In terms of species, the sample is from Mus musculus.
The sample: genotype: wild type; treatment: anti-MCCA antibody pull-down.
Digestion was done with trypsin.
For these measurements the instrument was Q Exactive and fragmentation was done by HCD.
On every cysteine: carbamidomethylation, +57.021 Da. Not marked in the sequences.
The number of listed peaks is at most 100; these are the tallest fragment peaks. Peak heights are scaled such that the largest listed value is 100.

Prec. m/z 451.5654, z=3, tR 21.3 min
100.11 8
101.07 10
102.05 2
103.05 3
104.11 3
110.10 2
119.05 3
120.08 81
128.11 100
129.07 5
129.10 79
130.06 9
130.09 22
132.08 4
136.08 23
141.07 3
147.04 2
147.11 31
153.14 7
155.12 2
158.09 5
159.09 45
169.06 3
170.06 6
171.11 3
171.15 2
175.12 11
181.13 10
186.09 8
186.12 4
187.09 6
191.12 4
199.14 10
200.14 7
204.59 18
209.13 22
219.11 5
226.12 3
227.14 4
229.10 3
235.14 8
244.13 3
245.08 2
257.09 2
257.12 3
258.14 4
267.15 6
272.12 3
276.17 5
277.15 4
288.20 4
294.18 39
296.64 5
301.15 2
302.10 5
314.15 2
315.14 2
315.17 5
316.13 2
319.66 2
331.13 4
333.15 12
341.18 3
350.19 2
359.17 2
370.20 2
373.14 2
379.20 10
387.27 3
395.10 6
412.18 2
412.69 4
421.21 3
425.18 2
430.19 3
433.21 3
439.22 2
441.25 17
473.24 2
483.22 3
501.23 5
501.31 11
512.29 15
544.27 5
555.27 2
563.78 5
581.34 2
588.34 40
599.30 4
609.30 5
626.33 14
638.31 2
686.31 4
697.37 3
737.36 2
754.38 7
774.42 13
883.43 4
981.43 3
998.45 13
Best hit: [Acetyl]-IAKDEGANAFFK (confidence 0.98)
Theoretical neutral mass: 1351.6772 Da
Precursor error: -2.1 ppm
Share of listed intensity explained: 63%
Protein match: ADP/ATP translocase 1 (Slc25a4, P48962)
Residues: 261-272
Observed mass: 1351.674 Da
Stretches of unproven order: I1-A2
Interpreted peaks: 101.07 (int(GA-CO)) | 102.05 (Imm-E) | 120.08 (Imm-F) | 128.11 (a1) | 129.07 (int(GA)) | 129.10 (y1-H2O) | 130.09 (y1-NH3) | 147.11 (y1) | 158.09 (int(AN-CO)) | 186.09 (int(AN)) | 191.12 (int(AF-CO)) | 199.14 (a2) | 200.14 (int(AK)) | 209.13 (b2-H2O) | 219.11 (int(AF)) | 227.14 (b2) | 244.13 (int(KD)) | 245.08 (int(DE)) | 257.12 (int(ANA)) | 276.17 (y2-H2O) | 277.15 (y2-NH3) | 294.18 (y2) | 302.10 (int(DEG)) | 314.15 (int(GANA)) | 315.17 (int(AKD)) | 319.66 (b6-H2O++) | 333.15 (int(NAF)) | 373.14 (int(DEGA)) | 412.69 (b8-NH3++) | 421.21 (b8++) | 430.19 (int(KDEG)) | 441.25 (y3) | 512.29 (y4) | 555.27 (y10-NH3++) | 563.78 (y10++) | 599.30 (b5) | 609.30 (y5-NH3) | 626.33 (y5) | 638.31 (b6-H2O) | 697.37 (y6) | 737.36 (y7-NH3) | 754.38 (y7) | 883.43 (y8) | 981.43 (y9-NH3) | 998.45 (y9)